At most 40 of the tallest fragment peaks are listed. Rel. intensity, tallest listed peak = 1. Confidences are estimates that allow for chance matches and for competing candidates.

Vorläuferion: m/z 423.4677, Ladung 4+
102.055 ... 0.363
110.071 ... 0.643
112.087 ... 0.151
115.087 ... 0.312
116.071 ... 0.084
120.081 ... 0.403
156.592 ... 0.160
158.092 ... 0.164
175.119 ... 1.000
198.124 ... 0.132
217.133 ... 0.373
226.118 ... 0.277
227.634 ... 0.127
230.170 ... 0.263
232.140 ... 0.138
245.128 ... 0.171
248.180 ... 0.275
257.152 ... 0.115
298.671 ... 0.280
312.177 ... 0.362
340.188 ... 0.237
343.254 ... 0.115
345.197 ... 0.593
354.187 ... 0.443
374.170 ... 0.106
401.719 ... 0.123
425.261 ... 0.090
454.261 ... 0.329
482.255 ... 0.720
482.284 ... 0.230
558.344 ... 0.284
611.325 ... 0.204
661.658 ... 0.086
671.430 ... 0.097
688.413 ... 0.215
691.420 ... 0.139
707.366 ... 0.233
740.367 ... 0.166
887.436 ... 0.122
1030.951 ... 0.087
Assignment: (+229.16)-DHPQPFEEGLHR (99%)
Modifications: a TMT 6/10/11-plex tag on the N-terminus
Elemental formula: C72[13C]4H112N21[15N]O22
Monoisotopic mass: 1689.8426 Da
Bond coverage: 10 of 11
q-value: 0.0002
Protein: Peroxisomal targeting signal 1 receptor (Pex5, O09012)
Protein's organism: Mus musculus
Residues whose order the peaks leave open: P3-Q4
Peak annotations: y_1 = 175.12, b_2 = 482.26, Imm-H = 110.07, b_1 = 345.20, b_4++ = 354.19, Imm-F = 120.08, internal-PF-CO = 217.13, Imm-E = 102.06, y_2 = 312.18, a_2 = 454.26, internal-PQ = 226.12, intact tag = 230.17, b_4 = 707.37, y_4 = 482.28, y_5 = 611.33, internal-PF = 245.13, y_6 = 740.37, y_1-NH3 = 158.09, y_2++ = 156.59, Imm-R-NH3 = 112.09, internal-PQ-CO = 198.12, y_7 = 887.44, internal-PFE = 374.17, y_3 = 425.26

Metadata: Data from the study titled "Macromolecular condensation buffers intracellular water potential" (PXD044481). Organism of origin: Mus musculus. Experimental condition: material: primary lung fibroblasts; tmt channels: control, hypoosmotic, hyperosmotic, low temperature, high temperature (duplicates) mixed in one run. The proteins were cleaved with trypsin. Measured on Q Exactive (HCD).